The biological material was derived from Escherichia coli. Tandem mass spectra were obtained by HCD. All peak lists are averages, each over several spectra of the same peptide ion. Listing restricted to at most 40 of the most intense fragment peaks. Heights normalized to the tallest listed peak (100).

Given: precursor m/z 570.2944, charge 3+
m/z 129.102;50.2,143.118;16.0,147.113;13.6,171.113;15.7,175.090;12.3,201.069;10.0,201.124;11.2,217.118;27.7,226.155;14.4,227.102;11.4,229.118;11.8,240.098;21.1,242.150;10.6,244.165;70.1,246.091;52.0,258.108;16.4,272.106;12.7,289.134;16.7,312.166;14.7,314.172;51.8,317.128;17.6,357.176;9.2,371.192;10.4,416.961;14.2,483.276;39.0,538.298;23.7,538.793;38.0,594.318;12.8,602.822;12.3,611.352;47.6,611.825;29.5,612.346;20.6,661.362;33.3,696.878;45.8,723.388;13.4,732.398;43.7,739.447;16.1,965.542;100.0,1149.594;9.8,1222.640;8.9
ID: GGMAAVEQPEKPAAQPK
How sure: confident
Modified residues: none | Chemical formula: C73H121N21O24S | Matched intensity: 85% | From protein: Small ribosomal subunit protein uS3 (rpsC, P0A7V3) | Order not fixed by the main ion series: G1-M3, E7-Q8, P9-E10, P12-Q15
Peak annotations:
147.11: y1
244.17: y2
611.35: y6
739.45: y7
965.54: y9
483.28: y9++
1222.64: y11
611.83: y11++
661.36: y12++
696.88: y13++
732.40: y14++
246.09: b3
317.13: b4
129.10: y1-H2O
226.16: y2-H2O
538.30: y10-H2O++
538.79: y10-NH3++
602.82: y11-H2O++
723.39: y14-H2O++
289.13: a4
143.12: int(AV-CO)
171.11: int(AV)
201.12: int(VE-CO)
227.10: int(PE)
229.12: int(VE)
240.10: int(EQ-H2O)
242.15: int(AAV)
258.11: int(EQ)
357.18: int(VEQ)
371.19: int(AAVE)
594.32: int(PEKPAA)
612.35: y6 13C